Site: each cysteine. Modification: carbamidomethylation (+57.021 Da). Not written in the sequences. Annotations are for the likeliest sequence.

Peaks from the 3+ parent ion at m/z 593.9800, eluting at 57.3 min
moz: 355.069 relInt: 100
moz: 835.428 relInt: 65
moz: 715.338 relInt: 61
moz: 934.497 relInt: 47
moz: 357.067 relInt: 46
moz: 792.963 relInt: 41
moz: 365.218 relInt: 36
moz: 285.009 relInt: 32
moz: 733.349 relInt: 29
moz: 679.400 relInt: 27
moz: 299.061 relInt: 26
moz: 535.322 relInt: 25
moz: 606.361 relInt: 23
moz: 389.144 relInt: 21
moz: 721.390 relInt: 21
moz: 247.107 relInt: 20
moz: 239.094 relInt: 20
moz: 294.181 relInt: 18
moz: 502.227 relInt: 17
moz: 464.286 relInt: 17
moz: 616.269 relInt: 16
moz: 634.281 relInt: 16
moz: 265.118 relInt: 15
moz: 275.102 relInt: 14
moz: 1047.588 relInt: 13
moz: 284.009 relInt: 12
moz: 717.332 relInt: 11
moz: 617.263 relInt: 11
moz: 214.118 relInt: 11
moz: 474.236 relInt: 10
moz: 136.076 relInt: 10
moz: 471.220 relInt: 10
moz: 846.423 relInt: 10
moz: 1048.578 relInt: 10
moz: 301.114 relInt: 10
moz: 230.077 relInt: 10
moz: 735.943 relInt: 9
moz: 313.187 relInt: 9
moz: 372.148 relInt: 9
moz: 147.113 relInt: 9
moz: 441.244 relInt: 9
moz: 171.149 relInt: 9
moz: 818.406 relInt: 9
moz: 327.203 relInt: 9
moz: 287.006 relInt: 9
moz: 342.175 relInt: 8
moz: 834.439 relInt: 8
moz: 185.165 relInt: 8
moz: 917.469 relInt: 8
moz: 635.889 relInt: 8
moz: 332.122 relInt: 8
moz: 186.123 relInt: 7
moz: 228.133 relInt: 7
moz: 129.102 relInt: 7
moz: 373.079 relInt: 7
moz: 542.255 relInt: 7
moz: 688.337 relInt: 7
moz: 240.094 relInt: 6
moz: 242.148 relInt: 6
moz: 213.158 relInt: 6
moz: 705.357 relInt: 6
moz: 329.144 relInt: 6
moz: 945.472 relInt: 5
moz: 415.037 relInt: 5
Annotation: y1 at 147.113, y2 at 294.181, y3 at 365.218, y4 at 464.286, y5 at 535.322, y6 at 606.361, y7 at 721.390, y8 at 835.428, y9 at 934.497, y10 at 1047.588, b6 at 634.281, b7 at 733.349, y1-H2O at 129.102, y8-NH3 at 818.406, y9-NH3 at 917.469, b2-H2O at 275.102, b3-H2O at 332.122, b4-H2O at 389.144, b5-H2O at 502.227, b6-H2O at 616.269, b7-H2O at 715.338, a2 at 265.118, a7 at 705.357, int VL-CO at 185.165, int NV-CO at 186.123, int VL at 213.158, int NV at 214.118, int LN at 228.133, int NN[Deamidated] at 230.077, int AAV at 242.148, int NN[Deamidated]A at 301.114, int AAVA at 313.187, int LNV at 327.203, int VNN[Deamidated] at 329.144, int GGLN at 342.175, int NN[Deamidated]AA at 372.148, imm(Y) at 136.076
Putative peptide: EYGGLNVLVNN[Deamidated]AAVAFK (0.98)
Modifications: deamidation on N11
Chemical formula: C81H126N20O25
Mass error: -1.2 ppm
Matched intensity: 57%
Taxon: Homo sapiens
Neutral mass: 1778.918 Da

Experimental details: Sample from Homo sapiens. enzyme=trypsin. Fragmentation: HCD.